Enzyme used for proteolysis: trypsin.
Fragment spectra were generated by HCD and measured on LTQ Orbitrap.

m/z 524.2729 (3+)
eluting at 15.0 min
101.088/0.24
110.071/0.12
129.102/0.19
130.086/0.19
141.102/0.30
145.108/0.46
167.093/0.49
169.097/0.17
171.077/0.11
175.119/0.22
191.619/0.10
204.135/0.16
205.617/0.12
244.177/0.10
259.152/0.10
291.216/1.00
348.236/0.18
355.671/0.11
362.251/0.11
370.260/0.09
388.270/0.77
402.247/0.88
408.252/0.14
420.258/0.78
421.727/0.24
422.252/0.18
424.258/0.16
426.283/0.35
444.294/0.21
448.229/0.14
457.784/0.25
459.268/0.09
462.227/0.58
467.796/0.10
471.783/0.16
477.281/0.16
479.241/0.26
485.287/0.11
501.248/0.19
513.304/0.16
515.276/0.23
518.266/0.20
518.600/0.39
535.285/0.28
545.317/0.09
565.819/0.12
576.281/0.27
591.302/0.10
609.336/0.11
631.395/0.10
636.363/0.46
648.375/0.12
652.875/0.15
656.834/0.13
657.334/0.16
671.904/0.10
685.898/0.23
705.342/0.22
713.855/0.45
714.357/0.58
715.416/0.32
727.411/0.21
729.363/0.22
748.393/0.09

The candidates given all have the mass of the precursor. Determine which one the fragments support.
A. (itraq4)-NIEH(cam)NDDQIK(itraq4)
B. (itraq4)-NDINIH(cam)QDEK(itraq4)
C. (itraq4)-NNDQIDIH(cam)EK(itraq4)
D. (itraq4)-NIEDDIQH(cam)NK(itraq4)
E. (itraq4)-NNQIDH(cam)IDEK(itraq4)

Option E, (itraq4)-NNQIDH(cam)IDEK(itraq4).

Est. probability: 90%
Peak labels: 291.216 [y1 +K(itraq4)] | 420.258 [y2 +E] | 535.285 [y3 +D] | 648.375 [y4 +I] | 421.727 [y5++ +H(cam)] | 479.241 [y6++ +D] | 656.834 [y9++ +NQI] | 259.152 [b1 +(itraq4)-N] | 501.248 [b3 +NQ] | 729.363 [b5 +ID] | 462.227 [b6++ +H(cam)] | 576.281 [b8++ +ID] | 402.247 [y2-H2O] | 591.302 [y8-NH3++] | 518.266 [parent-H2O+++] | 518.600 [parent-NH3+++] | 110.071 [immonium H] | 145.108 [intact tag] | 657.334 [y9++ isotope]